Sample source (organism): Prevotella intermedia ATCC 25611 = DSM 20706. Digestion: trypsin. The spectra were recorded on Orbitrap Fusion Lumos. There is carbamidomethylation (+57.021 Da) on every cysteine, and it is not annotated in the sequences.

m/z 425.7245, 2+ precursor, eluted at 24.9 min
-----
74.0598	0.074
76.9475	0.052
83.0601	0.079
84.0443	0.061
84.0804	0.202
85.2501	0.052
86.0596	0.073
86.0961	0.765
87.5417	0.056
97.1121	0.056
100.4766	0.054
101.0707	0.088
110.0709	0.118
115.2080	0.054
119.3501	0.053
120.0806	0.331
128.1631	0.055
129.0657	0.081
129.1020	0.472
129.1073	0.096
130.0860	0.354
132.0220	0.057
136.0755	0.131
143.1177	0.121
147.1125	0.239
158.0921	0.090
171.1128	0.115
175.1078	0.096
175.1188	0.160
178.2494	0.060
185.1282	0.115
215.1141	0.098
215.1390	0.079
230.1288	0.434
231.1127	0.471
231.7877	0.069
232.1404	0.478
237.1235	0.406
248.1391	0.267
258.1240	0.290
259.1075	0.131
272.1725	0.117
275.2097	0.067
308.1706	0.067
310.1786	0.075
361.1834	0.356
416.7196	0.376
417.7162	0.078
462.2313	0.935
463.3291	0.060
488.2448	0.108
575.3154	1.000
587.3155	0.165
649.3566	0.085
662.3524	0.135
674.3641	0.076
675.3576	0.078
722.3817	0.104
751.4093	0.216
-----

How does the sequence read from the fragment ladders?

The precursor's neutral mass is 849.434 Da, given m/z 425.7245 and charge 2+.

y ions read from the C-terminal end; the starting point is water plus a proton (19.018):
y1 175.1188: +156.1010 = R
y2 232.1404: +57.0216 = G
y3 361.1834: +129.0430 = E
y4 462.2313: +101.0479 = T
y5 575.3154: +113.0841 = L/I
y6 722.3817: +147.0663 = F
From the last y ion to the intact peptide (MH+): 128.06 = Q

Result: QFLTEGR, 849.434 Da (calculated). These steps cannot tell L from I.

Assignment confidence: very high
Assignments:
  175.12 y1
  232.14 y2
  361.18 y3
  462.23 y4
  575.32 y5
  722.38 y6
  158.09 y1-NH3
  215.11 y2-NH3
  258.12 b2-H2O
  259.11 b2-NH3
  101.07 a1
  248.14 a2
  416.72 p-H2O^2
  215.14 internal-LT
  74.06 immonium T
  84.04 immonium E-H2O
  86.10 immonium L/I
  120.08 immonium F